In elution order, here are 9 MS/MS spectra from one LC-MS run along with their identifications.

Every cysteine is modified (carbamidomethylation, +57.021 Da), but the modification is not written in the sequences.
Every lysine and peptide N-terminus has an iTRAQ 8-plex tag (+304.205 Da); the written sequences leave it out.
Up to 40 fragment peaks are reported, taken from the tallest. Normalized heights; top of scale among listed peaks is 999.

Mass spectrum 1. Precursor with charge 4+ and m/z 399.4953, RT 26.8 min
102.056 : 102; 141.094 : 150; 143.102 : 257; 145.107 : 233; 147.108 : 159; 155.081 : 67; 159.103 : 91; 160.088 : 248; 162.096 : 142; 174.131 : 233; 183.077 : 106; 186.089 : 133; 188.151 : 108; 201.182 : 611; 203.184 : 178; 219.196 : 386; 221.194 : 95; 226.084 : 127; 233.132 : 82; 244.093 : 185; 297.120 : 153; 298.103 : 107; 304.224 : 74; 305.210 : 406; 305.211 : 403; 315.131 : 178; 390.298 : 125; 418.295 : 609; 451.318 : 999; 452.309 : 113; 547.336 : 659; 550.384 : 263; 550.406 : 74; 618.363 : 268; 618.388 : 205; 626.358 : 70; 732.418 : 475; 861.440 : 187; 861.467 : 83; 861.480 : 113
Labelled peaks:
m/z 451.32: y1+ +K
m/z 550.38: y2+ +V
m/z 418.30: b1+ +I
m/z 547.34: b2+ +E
m/z 732.42: b4+ +AN
m/z 861.47: b5+ +E
m/z 390.30: a1+
m/z 297.12: internal EAN-H2O
m/z 315.13: internal EAN
m/z 102.06: imm E
m/z 305.21: intact tag
Leading candidate: IEANEALVK, probability 0.99
Mass error: -1.9 ppm; Intensity explained: 44%; Organism: Mus musculus; Precursor neutral mass: 1593.952 Da

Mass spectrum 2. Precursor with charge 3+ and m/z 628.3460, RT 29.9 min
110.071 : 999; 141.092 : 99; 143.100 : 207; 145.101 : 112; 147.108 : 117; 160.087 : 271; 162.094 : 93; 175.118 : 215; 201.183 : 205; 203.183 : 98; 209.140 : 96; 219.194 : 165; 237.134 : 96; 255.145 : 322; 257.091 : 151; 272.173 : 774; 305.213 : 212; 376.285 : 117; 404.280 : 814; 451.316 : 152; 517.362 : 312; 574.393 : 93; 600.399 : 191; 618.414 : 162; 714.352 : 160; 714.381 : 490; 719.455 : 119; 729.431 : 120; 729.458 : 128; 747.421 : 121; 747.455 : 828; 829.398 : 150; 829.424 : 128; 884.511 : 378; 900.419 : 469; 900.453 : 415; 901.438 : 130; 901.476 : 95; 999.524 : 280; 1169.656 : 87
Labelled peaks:
m/z 175.12: y1+ +R
m/z 272.17: y2+ +P
m/z 714.38: y6+
m/z 829.40: y7+ +D
m/z 900.45: y8+ +A
m/z 999.52: y9+ +V
m/z 404.28: b1+ +V
m/z 517.36: b2+ +L
m/z 618.41: b3+ +T
m/z 747.46: b4+ +E
m/z 884.51: b5+ +H
m/z 1169.66: b8+ +VAD
m/z 255.15: y2-NH3+
m/z 600.40: b3-H2O+
m/z 729.46: b4-H2O+
m/z 376.29: a1+
m/z 209.14: internal HV-CO
m/z 237.13: internal HV
m/z 110.07: imm H
m/z 305.21: intact tag
Leading candidate: VLTEHVADAELEPR, probability 0.99
Mass error: +3.1 ppm; Intensity explained: 69%; Organism: Mus musculus; Precursor neutral mass: 1882.016 Da

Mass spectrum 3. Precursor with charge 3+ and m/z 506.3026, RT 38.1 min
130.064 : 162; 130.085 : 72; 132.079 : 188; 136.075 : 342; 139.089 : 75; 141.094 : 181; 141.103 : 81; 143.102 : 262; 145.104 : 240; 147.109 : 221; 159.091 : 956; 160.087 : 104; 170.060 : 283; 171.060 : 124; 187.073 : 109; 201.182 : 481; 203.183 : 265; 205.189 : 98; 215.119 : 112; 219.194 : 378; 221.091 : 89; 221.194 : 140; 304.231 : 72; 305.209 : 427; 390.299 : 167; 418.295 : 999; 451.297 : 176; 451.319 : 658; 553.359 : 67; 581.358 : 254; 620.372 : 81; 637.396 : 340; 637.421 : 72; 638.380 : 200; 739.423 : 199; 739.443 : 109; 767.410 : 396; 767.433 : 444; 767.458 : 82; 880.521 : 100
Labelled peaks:
m/z 451.32: y1+ +K
m/z 637.40: y2+ +W
m/z 418.30: b1+ +I
m/z 581.36: b2+ +Y
m/z 638.38: b3+ +G
m/z 767.43: b4+ +E
m/z 620.37: b3-H2O+
m/z 390.30: a1+
m/z 553.36: a2+
m/z 739.42: a4+
m/z 187.07: internal GE
m/z 221.09: internal YG
m/z 136.08: imm Y
m/z 159.09: imm W
m/z 305.21: intact tag
Leading candidate: IYGELWK, probability 0.99
Mass error: -3.4 ppm; Intensity explained: 54%; Organism: Mus musculus; Precursor neutral mass: 1515.886 Da

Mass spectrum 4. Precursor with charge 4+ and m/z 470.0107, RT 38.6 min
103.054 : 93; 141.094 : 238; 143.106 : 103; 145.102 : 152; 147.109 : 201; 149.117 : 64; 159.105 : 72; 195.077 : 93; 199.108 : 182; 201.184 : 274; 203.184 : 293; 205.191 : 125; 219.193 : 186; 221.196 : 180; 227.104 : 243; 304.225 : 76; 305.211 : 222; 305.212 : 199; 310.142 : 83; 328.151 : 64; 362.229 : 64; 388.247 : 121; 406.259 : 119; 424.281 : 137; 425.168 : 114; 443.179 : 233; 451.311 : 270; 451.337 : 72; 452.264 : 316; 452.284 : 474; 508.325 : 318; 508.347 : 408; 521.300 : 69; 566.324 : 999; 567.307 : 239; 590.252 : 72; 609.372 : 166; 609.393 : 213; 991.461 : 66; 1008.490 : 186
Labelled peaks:
m/z 451.31: y1+ +K
m/z 508.35: y2+ +G
m/z 609.39: y3+ +T
m/z 452.28: b1+ +F
m/z 566.32: b2+ +N
m/z 1008.49: b6+
m/z 991.46: b6-NH3+
m/z 424.28: a1+
m/z 310.14: internal PET-H2O
m/z 328.15: internal PET
m/z 443.18: internal PETD
m/z 305.21: intact tag
Leading candidate: FNPETDFLTGK, probability 0.99
Mass error: -2.9 ppm; Intensity explained: 43%; Organism: Mus musculus; Precursor neutral mass: 1876.014 Da

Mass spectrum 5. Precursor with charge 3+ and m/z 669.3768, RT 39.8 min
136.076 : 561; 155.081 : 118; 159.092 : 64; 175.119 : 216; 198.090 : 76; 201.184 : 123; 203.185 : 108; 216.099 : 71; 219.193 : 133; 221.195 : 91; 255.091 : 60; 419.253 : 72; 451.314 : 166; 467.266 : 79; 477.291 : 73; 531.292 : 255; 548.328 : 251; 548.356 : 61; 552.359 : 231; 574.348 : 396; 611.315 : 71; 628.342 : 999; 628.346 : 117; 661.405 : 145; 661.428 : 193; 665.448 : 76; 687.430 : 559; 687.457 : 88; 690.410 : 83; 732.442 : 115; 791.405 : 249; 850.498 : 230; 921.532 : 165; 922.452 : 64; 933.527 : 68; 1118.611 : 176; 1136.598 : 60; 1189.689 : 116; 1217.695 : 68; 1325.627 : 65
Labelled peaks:
m/z 451.31: y1+ +K
m/z 552.36: y2+ +T
m/z 665.45: y3+ +L
m/z 477.29: b2+ +TA
m/z 548.33: b3+ +A
m/z 661.43: b4+ +I
m/z 732.44: b5+ +A
m/z 933.53: b7+ +NS
m/z 136.08: imm Y
Leading candidate: TAAIANSMNYLTK, probability 0.99
Mass error: -2.1 ppm; Intensity explained: 25%; Organism: Mus musculus; Precursor neutral mass: 2005.109 Da

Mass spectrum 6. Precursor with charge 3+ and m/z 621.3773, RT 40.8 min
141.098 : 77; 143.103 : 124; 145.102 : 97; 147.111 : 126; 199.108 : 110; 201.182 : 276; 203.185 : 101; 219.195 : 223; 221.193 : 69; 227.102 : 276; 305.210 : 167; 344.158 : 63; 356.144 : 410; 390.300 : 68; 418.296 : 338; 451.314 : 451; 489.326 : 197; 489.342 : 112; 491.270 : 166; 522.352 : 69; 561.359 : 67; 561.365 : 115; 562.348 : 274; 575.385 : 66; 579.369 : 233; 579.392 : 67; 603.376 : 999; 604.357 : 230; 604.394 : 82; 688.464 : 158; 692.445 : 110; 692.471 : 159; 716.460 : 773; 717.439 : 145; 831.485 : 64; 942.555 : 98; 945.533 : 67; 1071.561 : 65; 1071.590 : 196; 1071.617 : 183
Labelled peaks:
m/z 451.31: y1+ +K
m/z 579.37: y2+ +Q
m/z 692.47: y3+ +I
m/z 418.30: b1+ +L
m/z 489.33: b2+ +A
m/z 603.38: b3+ +N
m/z 716.46: b4+ +L
m/z 942.56: b6+ +PE
m/z 1071.59: b7+ +E
m/z 561.37: y2-H2O+
m/z 562.35: y2-NH3+
m/z 390.30: a1+
m/z 575.39: a3+
m/z 688.46: a4+
m/z 199.11: internal PE-CO
m/z 227.10: internal PE
m/z 356.14: internal PEE
m/z 305.21: intact tag
Leading candidate: LANLPEEVIQK, probability 0.99
Mass error: -1.8 ppm; Intensity explained: 66%; Organism: Mus musculus; Precursor neutral mass: 1861.110 Da

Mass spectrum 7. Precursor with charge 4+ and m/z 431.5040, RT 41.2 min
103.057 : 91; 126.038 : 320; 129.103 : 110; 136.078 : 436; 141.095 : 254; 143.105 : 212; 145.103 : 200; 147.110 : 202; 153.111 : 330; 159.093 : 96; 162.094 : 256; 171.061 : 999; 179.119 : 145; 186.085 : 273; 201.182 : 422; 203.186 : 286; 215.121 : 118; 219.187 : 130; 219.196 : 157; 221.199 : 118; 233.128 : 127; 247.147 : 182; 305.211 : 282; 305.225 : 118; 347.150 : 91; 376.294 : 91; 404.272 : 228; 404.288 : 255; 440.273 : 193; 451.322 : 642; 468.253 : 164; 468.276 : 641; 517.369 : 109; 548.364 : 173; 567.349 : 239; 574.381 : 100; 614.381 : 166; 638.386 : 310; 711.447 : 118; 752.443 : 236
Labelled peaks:
m/z 451.32: y1+ +K
m/z 614.38: y2+ +Y
m/z 711.45: y3+ +P
m/z 468.28: b1+ +Y
m/z 567.35: b2+ +V
m/z 638.39: b3+ +A
m/z 752.44: b4+ +N
m/z 440.27: a1+
m/z 136.08: imm Y
Leading candidate: YVANLFPYK, probability 0.99
Mass error: -5.6 ppm; Intensity explained: 31%; Organism: Mus musculus; Precursor neutral mass: 1721.987 Da

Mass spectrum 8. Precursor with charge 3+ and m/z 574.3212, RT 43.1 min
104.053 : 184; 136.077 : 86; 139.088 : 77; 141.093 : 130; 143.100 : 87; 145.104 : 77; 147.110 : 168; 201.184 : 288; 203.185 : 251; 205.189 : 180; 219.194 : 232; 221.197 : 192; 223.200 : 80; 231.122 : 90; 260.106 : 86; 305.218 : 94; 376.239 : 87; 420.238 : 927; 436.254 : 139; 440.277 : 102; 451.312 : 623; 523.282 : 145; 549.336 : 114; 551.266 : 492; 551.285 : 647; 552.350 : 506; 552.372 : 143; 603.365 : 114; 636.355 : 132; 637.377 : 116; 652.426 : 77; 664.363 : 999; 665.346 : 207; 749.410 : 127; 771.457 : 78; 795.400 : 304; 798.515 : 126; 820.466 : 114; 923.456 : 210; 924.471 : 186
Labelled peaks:
m/z 451.31: y1+ +K
m/z 552.37: y2+ +T
m/z 798.52: y4+ +FV
m/z 420.24: b1+ +D
m/z 551.29: b2+ +M
m/z 664.36: b3+ +L
m/z 795.40: b4+ +M
m/z 923.46: b5+ +Q
m/z 523.28: a2+
m/z 260.11: internal MQ
m/z 104.05: imm M
Leading candidate: DMLMQFVTK, probability 0.99
Mass error: -5.5 ppm; Intensity explained: 49%; Organism: Mus musculus; Precursor neutral mass: 1719.942 Da

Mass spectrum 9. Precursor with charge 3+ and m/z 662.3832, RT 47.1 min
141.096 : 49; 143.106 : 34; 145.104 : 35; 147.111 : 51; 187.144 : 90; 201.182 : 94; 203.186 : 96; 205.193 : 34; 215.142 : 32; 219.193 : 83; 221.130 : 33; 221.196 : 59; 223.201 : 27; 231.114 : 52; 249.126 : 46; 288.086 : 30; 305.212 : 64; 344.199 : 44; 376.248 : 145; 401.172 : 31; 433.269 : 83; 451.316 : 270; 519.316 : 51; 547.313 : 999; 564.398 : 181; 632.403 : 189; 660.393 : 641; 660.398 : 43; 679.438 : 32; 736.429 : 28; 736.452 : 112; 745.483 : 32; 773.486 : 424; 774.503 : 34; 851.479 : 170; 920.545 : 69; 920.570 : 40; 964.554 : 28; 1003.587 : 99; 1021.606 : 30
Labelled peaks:
m/z 451.32: y1+ +K
m/z 564.40: y2+ +I
m/z 679.44: y3+ +D
m/z 736.45: y4+ +G
m/z 851.48: y5+ +D
m/z 964.55: y6+ +L
m/z 376.25: b1+ +A
m/z 433.27: b2+ +G
m/z 547.31: b3+ +N
m/z 660.40: b4+ +I
m/z 773.49: b5+ +L
m/z 920.55: b6+ +F
m/z 1021.61: b7+ +T
m/z 1003.59: b7-H2O+
m/z 519.32: a3+
m/z 632.40: a4+
m/z 745.48: a5+
m/z 305.21: intact tag
Leading candidate: AGNILFTLDGDIK, probability 0.99
Mass error: -8.9 ppm; Intensity explained: 64%; Organism: Mus musculus; Precursor neutral mass: 1984.128 Da

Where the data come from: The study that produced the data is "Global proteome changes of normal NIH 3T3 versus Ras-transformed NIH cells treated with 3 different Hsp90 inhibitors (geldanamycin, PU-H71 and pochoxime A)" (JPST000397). This one is from Mus musculus. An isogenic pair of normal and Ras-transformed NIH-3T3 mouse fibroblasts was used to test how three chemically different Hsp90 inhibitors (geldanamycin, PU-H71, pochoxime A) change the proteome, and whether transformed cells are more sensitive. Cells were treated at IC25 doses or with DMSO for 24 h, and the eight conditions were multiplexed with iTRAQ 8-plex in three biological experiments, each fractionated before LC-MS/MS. Recorded for this sample: material: cultured fibroblast cells; time: 24 h treatment; medium: DMEM with 10% fetal bovine serum; mixed in run: normal NIH-3T3 and Ras-transformed NIH-3T3 cells treated with vehicle (DMSO), geldanamycin, PU-H71 or pochoxime A. Proteins were cut into peptides with trypsin. Spectra from TripleTOF 5600.